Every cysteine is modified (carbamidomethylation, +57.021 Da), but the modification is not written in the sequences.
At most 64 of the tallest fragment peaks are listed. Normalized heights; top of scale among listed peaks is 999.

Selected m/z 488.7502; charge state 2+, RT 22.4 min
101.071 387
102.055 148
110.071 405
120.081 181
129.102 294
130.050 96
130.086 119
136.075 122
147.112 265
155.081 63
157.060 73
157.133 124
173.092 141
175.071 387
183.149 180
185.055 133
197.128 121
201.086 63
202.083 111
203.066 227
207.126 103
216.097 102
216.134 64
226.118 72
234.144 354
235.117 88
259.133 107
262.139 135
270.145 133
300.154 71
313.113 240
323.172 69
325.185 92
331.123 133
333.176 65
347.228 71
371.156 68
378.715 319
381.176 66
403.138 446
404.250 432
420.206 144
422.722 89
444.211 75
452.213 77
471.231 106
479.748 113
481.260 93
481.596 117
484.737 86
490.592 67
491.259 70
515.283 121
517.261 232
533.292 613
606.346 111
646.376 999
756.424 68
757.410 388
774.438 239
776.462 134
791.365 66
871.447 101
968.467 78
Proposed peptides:
1. DSQLEGLSK (0.99)
Mods: none; Formula: C40H69N11O17; Theoretical neutral mass: 975.4873 Da; Mass error: -1.5 ppm; Cleavages seen: 7 of 8; Precursor neutral mass: 975.486 Da; Specificity: one end was not made by the enzyme; Order not shown by the fragments: D1-S2
Annotated peaks: {"147.11": "y1 +K", "234.14": "y2 +S", "347.23": "y3 +L", "404.25": "y4 +G", "533.29": "y5 +E", "646.38": "y6 +L", "774.44": "y7 +Q", "203.07": "b2 +DS", "331.12": "b3 +Q", "444.21": "b4 +L", "129.10": "y1-H2O", "130.09": "y1-NH3", "216.13": "y2-H2O", "515.28": "y5-H2O", "756.42": "y7-H2O", "757.41": "y7-NH3", "378.72": "y7-H2O(2+)", "422.72": "y8-NH3(2+)", "185.06": "b2-H2O", "313.11": "b3-H2O", "175.07": "a2", "479.75": "precursor-H2O(2+)", "216.10": "internal SQ", "300.15": "internal LEG", "101.07": "Imm-Q", "102.06": "Imm-E"}

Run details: Sample details: run type: standard; material: synthetic tryptic peptide pool. Instrument = Orbitrap Fusion ETD; fragmentation = HCD. Origin: chemical peptide synthesis.